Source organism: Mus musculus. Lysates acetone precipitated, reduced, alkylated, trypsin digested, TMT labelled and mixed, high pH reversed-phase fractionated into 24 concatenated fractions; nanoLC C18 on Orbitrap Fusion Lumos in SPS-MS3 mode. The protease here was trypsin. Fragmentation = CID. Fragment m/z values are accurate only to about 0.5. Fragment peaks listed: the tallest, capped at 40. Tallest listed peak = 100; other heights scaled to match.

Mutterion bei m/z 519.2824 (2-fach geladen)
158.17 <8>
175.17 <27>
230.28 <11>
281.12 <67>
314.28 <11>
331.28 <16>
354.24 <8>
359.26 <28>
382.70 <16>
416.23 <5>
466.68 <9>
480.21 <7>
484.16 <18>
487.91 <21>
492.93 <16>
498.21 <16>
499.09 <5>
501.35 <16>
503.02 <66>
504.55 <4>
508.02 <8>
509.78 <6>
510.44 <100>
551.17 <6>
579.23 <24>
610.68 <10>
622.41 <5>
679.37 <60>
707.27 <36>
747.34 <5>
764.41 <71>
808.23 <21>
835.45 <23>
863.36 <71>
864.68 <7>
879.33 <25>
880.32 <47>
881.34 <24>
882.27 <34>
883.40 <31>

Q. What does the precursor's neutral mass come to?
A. From (m/z − 1.00728) × 2 we get 1036.550 Da.

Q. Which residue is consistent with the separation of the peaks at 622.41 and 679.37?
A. That is a gap of 56.96, so it matches glycine (G) (residue mass 57.02).

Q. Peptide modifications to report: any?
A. Yes (a TMT 6/10/11-plex tag on the N-terminus).

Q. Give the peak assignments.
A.
y1: 175.17
y4++: 230.28
y5: 622.41
y6: 679.37
b1: 359.26
b2: 416.23
b3: 579.23
b4: 707.27
b5: 764.41
b6: 863.36
y1-NH3: 158.17
y3-NH3: 314.28
b5-NH3: 747.34
a6: 835.45
a1 or y3: 331.28
prec-H2O++: 510.44

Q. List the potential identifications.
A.
1) [+229.1629]-EGYQGVR (high, 99%)

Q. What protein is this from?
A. Pro-neuregulin-3, membrane-bound isoform (Nrg3, O35181), residues 323 to 329.

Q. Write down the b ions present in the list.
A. b1, b2, b3, b4, b5 and b6.

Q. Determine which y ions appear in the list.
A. y1, y4, y5 and y6.

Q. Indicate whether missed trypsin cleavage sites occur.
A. No, none.